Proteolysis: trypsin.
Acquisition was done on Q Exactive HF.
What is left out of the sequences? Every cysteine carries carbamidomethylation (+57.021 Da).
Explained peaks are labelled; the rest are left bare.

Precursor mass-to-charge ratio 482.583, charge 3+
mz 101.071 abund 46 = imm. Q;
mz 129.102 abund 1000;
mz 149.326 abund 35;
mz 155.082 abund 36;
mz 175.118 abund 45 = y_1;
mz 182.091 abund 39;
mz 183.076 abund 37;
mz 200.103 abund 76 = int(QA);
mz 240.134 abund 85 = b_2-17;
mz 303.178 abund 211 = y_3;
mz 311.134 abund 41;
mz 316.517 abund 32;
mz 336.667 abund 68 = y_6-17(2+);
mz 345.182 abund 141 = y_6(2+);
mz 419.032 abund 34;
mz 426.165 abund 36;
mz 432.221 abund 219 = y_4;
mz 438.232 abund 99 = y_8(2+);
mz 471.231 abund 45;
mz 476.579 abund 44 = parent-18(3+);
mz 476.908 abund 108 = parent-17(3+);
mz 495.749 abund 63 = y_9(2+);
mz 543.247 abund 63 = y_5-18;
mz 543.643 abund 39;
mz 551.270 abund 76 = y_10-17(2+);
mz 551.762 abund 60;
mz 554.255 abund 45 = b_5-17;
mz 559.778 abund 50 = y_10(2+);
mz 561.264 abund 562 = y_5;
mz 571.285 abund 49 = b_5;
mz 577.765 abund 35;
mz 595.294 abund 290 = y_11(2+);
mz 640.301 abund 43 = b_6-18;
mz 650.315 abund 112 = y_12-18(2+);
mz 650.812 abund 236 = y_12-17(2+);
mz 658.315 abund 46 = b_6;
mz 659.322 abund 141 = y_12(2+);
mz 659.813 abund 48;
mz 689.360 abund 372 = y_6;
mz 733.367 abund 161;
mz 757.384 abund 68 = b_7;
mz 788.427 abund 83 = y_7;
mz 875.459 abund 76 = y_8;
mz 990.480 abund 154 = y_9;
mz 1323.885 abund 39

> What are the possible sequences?
KQAQDSVKEEAGR, very high, 99%